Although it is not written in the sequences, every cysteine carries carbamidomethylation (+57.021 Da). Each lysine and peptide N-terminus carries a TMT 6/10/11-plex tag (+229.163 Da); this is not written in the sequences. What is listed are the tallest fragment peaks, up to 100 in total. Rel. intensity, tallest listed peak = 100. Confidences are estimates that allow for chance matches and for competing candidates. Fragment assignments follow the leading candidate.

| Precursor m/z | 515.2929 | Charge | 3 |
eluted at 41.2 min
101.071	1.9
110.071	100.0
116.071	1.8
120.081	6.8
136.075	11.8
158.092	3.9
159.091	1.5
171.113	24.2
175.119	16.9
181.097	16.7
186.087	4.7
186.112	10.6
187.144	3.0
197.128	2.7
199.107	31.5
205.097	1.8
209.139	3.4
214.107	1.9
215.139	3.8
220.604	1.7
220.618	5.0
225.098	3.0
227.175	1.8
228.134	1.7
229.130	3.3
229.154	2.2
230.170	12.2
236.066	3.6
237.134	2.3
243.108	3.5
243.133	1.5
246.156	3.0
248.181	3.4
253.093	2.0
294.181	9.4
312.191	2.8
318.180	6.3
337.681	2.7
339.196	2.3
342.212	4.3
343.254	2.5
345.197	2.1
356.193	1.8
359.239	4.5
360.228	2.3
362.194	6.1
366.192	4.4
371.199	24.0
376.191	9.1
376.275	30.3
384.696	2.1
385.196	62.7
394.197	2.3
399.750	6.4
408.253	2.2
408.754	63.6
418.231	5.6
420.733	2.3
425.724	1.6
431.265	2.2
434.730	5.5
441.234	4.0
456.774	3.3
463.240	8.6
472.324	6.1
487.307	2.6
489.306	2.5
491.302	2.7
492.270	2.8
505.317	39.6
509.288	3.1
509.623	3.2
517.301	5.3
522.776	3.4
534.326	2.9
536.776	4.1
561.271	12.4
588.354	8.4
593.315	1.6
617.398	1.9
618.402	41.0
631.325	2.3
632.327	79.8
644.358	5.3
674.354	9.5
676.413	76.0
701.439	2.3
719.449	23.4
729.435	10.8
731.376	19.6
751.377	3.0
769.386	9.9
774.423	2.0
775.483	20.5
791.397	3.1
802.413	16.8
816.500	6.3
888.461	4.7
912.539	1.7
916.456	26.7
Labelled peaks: 175.119 y1+; 246.156 y2+; 359.239 y3+; 472.324 y4+; 676.413 y6+; 775.483 y7+; 912.539 y8+; 456.774 y8++; 418.231 b2+; 517.301 b3+; 632.327 b4+; 769.386 b5+; 385.196 b5++; 434.730 b6++; 463.240 b7++; 536.776 b8++; 593.315 b9++; 158.092 y1-NH3+; 229.130 y2-NH3+; 342.212 y3-NH3+; 751.377 b5-H2O+; 376.191 b5-H2O++; 425.724 b6-H2O++; 489.306 a3+; 509.288 prec-H2O+++; 205.097 int(GF); 209.139 int(HV-CO); 225.098 int(DH-CO); 227.175 int(LL); 237.134 int(HV); 253.093 int(DH); 318.180 int(GFL); 431.265 int(GFLL); 110.071 imm H; 120.081 imm F; 230.170 whole tag; 509.623 prec-H2O+++ 13C
Putative peptide: GMVDHVGFLLAR
Est. probability: 99%
Molecular formula: C67[13C]4H115N18[15N]O17S
Source protein: Universal stress protein (DQK91_17600, A0A6P1ZC84)
Neutral mass: 1542.857 Da
Cleavage: one end was not made by the enzyme
Stretches of unproven order: G1-M2

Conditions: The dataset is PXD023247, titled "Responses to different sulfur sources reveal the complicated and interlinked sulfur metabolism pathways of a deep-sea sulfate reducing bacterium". The sample analysed here came from Oceanidesulfovibrio marinus. Recorded for this sample: run type: fraction series; strain: CS1; material: cells. Proteins were subjected to digestion with trypsin. How were the spectra acquired? On Q Exactive Plus, using HCD.